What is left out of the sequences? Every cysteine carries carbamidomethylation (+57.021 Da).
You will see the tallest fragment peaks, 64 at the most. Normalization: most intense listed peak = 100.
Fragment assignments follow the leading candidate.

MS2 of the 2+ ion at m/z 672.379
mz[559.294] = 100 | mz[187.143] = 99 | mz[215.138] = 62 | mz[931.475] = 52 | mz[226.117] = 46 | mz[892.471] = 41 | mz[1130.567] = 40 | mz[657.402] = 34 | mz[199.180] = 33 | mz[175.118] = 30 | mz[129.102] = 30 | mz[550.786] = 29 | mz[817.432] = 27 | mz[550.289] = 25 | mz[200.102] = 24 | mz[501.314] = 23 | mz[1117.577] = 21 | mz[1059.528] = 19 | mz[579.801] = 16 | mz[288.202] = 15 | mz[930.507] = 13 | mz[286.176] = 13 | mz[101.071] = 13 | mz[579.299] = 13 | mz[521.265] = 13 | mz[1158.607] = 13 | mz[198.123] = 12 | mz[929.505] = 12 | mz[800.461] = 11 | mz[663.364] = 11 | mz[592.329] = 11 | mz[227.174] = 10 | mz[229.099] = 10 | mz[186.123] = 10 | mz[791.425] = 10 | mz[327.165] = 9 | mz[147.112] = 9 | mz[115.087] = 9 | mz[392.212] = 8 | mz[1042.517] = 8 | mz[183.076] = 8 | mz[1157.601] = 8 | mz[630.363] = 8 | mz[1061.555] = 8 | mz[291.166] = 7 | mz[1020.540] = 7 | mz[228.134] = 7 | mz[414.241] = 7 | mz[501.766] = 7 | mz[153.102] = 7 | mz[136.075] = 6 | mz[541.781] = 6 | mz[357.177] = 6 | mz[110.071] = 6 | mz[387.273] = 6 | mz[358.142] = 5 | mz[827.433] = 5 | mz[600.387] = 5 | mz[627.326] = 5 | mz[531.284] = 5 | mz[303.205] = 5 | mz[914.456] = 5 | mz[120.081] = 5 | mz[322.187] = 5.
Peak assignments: 147.112 y1 +K | 291.166 y3 +GS | 392.212 y4 +T | 592.329 y6 +SL | 663.364 y7 +A | 791.425 y8 +Q | 892.471 y9 +T | 1117.577 y11 +PQ | 559.294 y11^2 | 227.174 b2 +LL | 129.102 y1-H2O | 501.766 y10-H2O^2 | 550.289 y11-H2O^2 | 550.786 y11-NH3^2 | 199.180 a2 | 327.165 int PQT | 101.071 imm(Q)
Best match: LLPQTQASLTGSK - 99%
Modifications: none; Molecular formula: C58H102N16O20; Share of listed intensity explained: 33%; Bond coverage: 8 of 12; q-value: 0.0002
Further peaks fit a co-eluting peptide: TLAQNCGVNVIR [z=2] - 175.118 y1 | 215.138 b2 | 286.176 b3 | 288.202 y2 | 387.273 y3 | 501.314 y4 | 657.402 y6 | 817.432 y7 | 931.475 y8 | 1059.528 y9 | 1130.567 y10

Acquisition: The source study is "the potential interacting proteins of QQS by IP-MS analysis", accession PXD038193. The sample material stems from Arabidopsis thaliana. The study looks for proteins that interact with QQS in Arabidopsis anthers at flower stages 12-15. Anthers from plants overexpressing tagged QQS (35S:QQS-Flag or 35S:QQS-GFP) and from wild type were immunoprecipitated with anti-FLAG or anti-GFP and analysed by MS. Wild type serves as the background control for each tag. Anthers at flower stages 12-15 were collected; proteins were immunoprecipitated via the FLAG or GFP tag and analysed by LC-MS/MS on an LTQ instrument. The sample: material: anthers; time: flower stage 12-15; genotype: wild type; extract: anti-FLAG immunoprecipitation. Protease used: trypsin. Precursors were fragmented using HCD; instrument: LTQ.